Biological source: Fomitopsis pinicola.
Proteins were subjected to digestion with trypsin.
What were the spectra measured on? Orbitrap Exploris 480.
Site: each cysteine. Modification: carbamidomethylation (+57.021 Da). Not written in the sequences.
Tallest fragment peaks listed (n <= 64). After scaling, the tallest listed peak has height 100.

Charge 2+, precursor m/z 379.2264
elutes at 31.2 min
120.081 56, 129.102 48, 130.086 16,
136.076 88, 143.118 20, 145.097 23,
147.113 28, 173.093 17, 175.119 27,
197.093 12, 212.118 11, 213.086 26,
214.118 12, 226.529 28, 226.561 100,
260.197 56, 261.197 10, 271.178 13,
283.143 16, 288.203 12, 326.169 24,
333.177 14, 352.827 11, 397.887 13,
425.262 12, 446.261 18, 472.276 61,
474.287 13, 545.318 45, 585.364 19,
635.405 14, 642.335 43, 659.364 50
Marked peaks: y1 = 147.11; y2 = 260.20; y4 = 472.28; y5 = 585.36; b2 = 173.09; y1-H2O = 129.10; y1-NH3 = 130.09; a2 = 145.10; internal LPD = 326.17
Likeliest peptide: ATLPDIK
ID confidence: 95%
Modified residues: none; Calculated monoisotopic mass: 756.4382 Da; Explained intensity: 30%; Precursor neutral mass: 756.438 Da; Residues the ladder does not order: A1-T2, P4-D5